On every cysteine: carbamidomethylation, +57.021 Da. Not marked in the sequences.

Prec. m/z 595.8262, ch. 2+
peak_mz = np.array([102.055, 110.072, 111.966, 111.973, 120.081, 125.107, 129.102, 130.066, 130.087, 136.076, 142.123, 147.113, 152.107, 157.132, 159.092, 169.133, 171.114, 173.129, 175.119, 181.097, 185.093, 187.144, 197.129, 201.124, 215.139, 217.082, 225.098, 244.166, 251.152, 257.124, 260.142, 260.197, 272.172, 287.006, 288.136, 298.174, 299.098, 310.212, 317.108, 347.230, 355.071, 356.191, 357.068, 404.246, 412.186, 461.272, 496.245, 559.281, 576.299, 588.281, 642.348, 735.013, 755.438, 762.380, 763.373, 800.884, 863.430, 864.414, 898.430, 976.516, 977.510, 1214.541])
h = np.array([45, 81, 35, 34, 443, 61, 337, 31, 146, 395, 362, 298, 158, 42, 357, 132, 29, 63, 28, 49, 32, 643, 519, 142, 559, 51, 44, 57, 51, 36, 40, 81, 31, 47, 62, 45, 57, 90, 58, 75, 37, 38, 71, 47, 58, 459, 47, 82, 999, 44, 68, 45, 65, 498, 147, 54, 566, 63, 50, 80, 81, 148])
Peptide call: LTLTWN[+0.9840]GGSLK
Posterior probability: 0.99
Theoretical neutral mass: 1189.6343 Da
Error: +3.0 ppm
Intensity explained: 63%
Bonds covered: 8 of 10
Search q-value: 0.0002
Source protein: Uncharacterized protein (TPHV1_310012, A0A0B7GV42)
Stretches of unproven order: L1-T2
Peak labels:
y1-H2O: 129.102
y1-NH3: 130.087
y1: 147.113
imm(W): 159.092
int SL-CO: 173.129
a2: 187.144
b2-H2O: 197.129
int SL: 201.124
b2: 215.139
int TW-CO: 260.142
y2: 260.197
int TW: 288.136
b3-H2O: 310.212
int N[+0.9840]GGS: 317.108
y3: 347.230
y5: 461.272
y6: 576.299
y7: 762.380
y8: 863.430
y9: 976.516

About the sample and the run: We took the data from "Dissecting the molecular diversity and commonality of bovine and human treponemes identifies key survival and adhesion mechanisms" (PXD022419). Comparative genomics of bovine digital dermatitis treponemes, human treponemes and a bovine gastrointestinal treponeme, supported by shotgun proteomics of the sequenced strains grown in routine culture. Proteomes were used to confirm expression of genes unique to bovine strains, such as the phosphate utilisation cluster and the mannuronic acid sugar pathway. Experimental condition: organism: Treponema pedis; material: cell pellet. Protein digestion was performed with trypsin. Data were collected on Q Exactive.